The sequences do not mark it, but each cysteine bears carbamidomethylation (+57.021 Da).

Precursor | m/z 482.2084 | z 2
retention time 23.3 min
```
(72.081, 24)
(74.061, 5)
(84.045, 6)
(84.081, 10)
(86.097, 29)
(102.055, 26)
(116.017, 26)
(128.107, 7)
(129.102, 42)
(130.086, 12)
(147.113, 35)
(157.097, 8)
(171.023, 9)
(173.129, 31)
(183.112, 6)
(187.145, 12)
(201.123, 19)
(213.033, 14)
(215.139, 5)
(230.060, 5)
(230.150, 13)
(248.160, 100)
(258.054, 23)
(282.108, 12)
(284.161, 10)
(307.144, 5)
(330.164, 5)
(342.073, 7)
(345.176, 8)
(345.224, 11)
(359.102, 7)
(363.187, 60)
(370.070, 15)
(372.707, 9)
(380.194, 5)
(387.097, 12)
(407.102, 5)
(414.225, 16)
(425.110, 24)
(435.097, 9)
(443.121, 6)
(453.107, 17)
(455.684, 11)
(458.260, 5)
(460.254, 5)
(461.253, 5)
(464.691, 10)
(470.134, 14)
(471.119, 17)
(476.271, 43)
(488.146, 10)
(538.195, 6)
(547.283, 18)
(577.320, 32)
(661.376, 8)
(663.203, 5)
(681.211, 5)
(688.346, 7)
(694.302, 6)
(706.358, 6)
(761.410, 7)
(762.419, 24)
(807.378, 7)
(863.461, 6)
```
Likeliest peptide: CN(-17.03)ETLDTK
Match confidence: 0.90
Modifications: ammonia loss on N2
Calculated mass: 962.4015 Da
Bond coverage: 6 of 7
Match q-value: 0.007
From protein: Myosin heavy chain, muscle (PSYICH_LOCUS1747, A0A9P0CBR1)
Order taken from the database: C1-N2
Marked peaks: 147.113 is y1; 248.160 is y2; 363.187 is y3; 476.271 is y4; 577.320 is y5; 706.358 is y6; 258.054 is b2; 387.097 is b3; 488.146 is b4; 129.102 is y1-H2O; 130.086 is y1-NH3; 230.150 is y2-H2O; 345.176 is y3-H2O; 458.260 is y4-H2O; 688.346 is y6-H2O; 370.070 is b3-NH3; 470.134 is b4-H2O; 471.119 is b4-NH3; 230.060 is a2; 359.102 is a3; 187.145 is internal-TL-CO; 215.139 is internal-TL; 330.164 is internal-TLD; 74.061 is imm. T; 84.045 is imm. E-H2O; 84.081 is imm. K-NH3; 86.097 is imm. L/I; 102.055 is imm. E

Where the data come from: The biological material was derived from Psylliodes chrysocephalus. Conditions of this sample: material: whole body, adult females (pool of 4). Enzyme used for proteolysis: trypsin. The instrument was Q Exactive, and the fragmentation method was HCD.